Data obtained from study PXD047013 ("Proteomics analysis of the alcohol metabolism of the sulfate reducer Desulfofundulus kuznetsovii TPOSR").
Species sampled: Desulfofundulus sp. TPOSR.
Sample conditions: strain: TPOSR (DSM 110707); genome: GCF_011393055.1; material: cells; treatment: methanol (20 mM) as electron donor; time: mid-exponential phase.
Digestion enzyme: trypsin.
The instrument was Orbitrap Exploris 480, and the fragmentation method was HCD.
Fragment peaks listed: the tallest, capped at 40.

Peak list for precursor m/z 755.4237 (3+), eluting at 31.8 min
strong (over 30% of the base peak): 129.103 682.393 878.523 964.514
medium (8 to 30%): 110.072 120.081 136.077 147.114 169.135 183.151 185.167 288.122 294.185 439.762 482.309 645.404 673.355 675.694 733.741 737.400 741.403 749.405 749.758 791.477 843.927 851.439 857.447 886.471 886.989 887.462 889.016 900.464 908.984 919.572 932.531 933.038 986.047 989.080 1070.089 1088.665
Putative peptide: TGELSKETEEKLKAAIIEFK [90%]
Modifications: none | Chemical formula: C101H170N24O34 | Calculated mass: 2263.2311 Da | Precursor mass error: +8.0 ppm | Cleavages seen: 8 of 19 | Order not shown by the fragments: T1-E3, K6-E9, E10-L12, A14-E18
Fragment ions: 147.114 = y1; 294.185 = y2; 791.477 = y7; 919.572 = y8; 645.404 = y11^2+; 889.016 = y15^2+; 932.531 = y16^2+; 989.080 = y17^2+; 288.122 = b3; 673.355 = b12^2+; 737.400 = b13^2+; 986.047 = b18^2+; 129.103 = y1-H2O; 749.758 = p-NH3^3+; 120.081 = imm(F); 933.038 = y16^2+ isotope